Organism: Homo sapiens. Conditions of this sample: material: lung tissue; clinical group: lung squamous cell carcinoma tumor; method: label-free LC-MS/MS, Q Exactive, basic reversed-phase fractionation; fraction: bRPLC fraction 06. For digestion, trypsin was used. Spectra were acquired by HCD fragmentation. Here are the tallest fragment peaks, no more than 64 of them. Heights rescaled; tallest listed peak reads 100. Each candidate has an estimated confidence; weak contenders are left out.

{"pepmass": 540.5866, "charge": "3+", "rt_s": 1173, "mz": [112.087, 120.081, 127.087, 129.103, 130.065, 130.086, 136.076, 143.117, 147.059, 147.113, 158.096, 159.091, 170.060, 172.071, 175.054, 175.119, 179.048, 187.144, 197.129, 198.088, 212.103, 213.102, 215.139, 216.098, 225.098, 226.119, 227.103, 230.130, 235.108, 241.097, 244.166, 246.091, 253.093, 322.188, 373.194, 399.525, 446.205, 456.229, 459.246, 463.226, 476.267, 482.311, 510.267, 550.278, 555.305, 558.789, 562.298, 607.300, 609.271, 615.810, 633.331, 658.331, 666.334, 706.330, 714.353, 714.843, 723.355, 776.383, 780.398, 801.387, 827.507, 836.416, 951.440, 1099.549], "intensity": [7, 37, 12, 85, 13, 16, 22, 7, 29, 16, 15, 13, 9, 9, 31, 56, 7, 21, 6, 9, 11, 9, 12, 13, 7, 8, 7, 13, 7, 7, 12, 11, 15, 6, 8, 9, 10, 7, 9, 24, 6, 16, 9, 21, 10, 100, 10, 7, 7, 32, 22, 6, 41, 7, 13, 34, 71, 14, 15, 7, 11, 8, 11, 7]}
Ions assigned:
imm R-NH3	112.087
imm F	120.081
imm Y	136.076
a1	147.059
b1	175.054
y1	175.119
int(NT-H2O)	198.088
int(NP)	212.103
int(NT)	216.098
y3(2+)	230.130
y2	322.188
y3	459.246
y8(2+)	510.267
y9-NH3(2+)	550.278
y9(2+)	558.789
y10-NH3(2+)	607.300
y10(2+)	615.810
int(PSRGPY)	658.331
y11(2+)	666.334
y12-H2O(2+)	714.353
y12-NH3(2+)	714.843
y12(2+)	723.355
y6	776.383
y9-NH3	1099.549
Ranking:
1. [+43.0058]-MNTNPSRGPYHFR [99%]
Formula: C69H102N24O20S | Share of listed intensity explained: 54% | Backbone bonds with an ion: 9 of 12 | Measured neutral mass: 1618.738 Da